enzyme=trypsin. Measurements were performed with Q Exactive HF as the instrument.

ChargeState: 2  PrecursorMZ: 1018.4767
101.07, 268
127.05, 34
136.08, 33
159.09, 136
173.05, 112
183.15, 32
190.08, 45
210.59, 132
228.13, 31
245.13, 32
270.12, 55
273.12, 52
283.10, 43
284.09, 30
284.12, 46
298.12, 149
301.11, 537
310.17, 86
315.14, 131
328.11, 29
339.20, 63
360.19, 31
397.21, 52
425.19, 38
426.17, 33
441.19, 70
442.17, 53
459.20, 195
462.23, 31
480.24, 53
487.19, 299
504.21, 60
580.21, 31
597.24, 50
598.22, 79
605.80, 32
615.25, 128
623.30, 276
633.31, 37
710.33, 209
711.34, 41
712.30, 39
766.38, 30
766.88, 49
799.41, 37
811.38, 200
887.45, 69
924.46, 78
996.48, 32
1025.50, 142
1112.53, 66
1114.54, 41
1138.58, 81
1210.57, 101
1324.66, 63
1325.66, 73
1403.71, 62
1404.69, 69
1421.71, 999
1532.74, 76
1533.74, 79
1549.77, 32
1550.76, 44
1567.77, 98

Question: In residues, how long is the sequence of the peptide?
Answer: It has 18 residues.

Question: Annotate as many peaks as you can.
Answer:
310.17 y2 +YK
623.30 y5 +PTD
710.33 y6 +S
811.38 y7 +T
924.46 y8 +I
1025.50 y9 +T
1138.58 y10 +L
1324.66 y12 +GE
1421.71 y13 +P
1549.77 y14 +Q
173.05 b2 +GD
301.11 b3 +Q
487.19 b4 +W
615.25 b5 +Q
712.30 b6 +P
1403.71 y13-H2O
1404.69 y13-NH3
1532.74 y14-NH3
766.38 y14-H2O++
283.10 b3-H2O
284.09 b3-NH3
597.24 b5-H2O
598.22 b5-NH3
273.12 a3
459.20 a4
284.12 int(PGE)
315.14 int(QW)
397.21 int(PGEL)
101.07 imm(Q)
136.08 imm(Y)
159.09 imm(W)
766.88 y14-H2O++ isotope
1325.66 y12 isotope
1533.74 y14-NH3 isotope
1550.76 y14 isotope

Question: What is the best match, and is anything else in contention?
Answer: GDQWQPGELTITSPTDYK
Confidence in the match: very likely
Alternatives: n/a

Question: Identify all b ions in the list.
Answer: b2, b3, b4, b5 and b6.

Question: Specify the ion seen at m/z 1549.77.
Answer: The peak at m/z 1549.77 comes from y14, that is, the last 14 residues (QPGELTITSPTDYK), charge 1+.

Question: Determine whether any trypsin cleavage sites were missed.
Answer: Missed cleavages: none.

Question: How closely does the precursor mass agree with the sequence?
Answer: The calculated m/z comes out at 1018.4840, for an error of -7.2 ppm.